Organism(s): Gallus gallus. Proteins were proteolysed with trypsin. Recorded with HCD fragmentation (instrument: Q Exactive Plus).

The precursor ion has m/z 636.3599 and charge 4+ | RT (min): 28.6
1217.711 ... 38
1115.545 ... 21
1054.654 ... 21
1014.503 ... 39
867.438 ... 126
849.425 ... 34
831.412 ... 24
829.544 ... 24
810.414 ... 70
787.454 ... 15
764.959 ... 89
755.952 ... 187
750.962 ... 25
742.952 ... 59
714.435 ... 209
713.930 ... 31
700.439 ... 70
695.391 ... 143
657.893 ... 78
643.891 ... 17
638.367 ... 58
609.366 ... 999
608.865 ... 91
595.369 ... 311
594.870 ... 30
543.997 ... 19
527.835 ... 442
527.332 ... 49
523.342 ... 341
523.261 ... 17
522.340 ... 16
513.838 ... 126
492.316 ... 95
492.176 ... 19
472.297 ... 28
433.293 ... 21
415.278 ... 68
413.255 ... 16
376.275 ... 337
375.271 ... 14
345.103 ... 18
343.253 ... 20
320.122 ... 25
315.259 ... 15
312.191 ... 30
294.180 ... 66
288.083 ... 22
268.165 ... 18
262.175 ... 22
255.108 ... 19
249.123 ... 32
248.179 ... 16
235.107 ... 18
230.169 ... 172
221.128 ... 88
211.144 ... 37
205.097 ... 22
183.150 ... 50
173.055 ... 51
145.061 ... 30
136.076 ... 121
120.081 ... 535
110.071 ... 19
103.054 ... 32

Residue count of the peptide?
The peptide is 17 residues long.

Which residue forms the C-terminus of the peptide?
Lysine (K).

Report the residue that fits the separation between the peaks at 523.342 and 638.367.
For a gap of 115.025, the match is aspartate (D), with residue mass 115.027.

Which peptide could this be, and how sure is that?
(tmt)-IEK(tmt)PGAYPLTFGDGDFK(tmt)
Confidence in the match: very strong, 99%
Could also be: none in contention

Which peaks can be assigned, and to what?
120.081 [imm. F], 136.076 [imm. Y], 145.061 [internal-GD-CO], 173.055 [internal-GD], 183.150 [internal-PL-CO], 205.097 [internal-FG], 211.144 [internal-PL], 221.128 [internal-TF-CO], 230.169 [cleaved tag], 235.107 [internal-AY], 249.123 [internal-TF], 262.175 [y2++], 288.083 [internal-DGD], 294.180 [internal-PLT-H2O], 312.191 [internal-PLT], 315.259 [a1], 320.122 [internal-FGD], 343.253 [b1], 345.103 [internal-GDGD], 376.275 [y1], 415.278 [b3++], 472.297 [b2], 492.316 [b5++], 523.342 [y2], 527.835 [b6++], 609.366 [b7++], 638.367 [y3], 657.893 [b8++], 695.391 [y4], 714.435 [b9++], 755.952 [b10-H2O++], 764.959 [b10++], 810.414 [y5], 829.544 [b3], 849.425 [y6-H2O], 867.438 [y6], 1014.503 [y7], 1054.654 [b6], 1115.545 [y8]

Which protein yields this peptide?
E3 ubiquitin-protein ligase UHRF (UHRF2, A0A8V0YPN2), residues 312 to 328.